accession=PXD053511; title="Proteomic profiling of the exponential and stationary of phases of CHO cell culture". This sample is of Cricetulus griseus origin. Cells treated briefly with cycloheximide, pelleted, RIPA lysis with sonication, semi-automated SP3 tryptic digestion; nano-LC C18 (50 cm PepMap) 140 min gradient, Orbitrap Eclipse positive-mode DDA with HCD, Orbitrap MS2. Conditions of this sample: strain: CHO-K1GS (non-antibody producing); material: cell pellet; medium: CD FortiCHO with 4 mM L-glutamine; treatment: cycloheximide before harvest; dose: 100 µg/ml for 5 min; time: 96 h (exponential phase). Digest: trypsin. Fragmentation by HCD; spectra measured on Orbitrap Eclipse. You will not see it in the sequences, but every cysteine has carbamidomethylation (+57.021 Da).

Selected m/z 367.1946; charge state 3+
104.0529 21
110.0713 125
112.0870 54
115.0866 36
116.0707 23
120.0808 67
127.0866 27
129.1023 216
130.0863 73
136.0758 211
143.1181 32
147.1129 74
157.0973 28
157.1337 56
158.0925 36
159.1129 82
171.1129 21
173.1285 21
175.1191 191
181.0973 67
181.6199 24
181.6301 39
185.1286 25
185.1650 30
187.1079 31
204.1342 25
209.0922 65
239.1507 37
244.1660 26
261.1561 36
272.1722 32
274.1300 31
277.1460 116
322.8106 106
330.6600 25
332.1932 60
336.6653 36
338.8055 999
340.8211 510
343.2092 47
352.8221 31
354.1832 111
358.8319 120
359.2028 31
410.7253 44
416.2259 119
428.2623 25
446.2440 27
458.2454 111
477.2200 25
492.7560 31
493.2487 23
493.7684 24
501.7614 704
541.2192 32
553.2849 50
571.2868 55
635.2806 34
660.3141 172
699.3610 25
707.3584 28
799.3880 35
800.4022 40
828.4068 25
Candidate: PSVRPMQER (prob. 95%)
Modified residues: none
Formula: C45H78N16O14S
Monoisotopic mass: 1098.5604 Da
Backbone bonds with an ion: 4 of 8
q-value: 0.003
Organism: Cricetulus griseus
Measured neutral mass: 1098.562 Da
Cleavage: one end was not made by the enzyme
Peak annotations: 104.0529 [imm M]; 112.0870 [imm R-17]; 157.0973 [a(2)]; 158.0925 [y(1)-17]; 175.1191 [y(1)]; 330.6600 [y(5)^2]; 343.2092 [internal-SVR]; 458.2454 [y(7)^2]; 492.7560 [y(8)-18^2]; 493.2487 [y(8)-17^2]; 501.7614 [y(8)^2]; 660.3141 [y(5)]; 799.3880 [y(6)-17]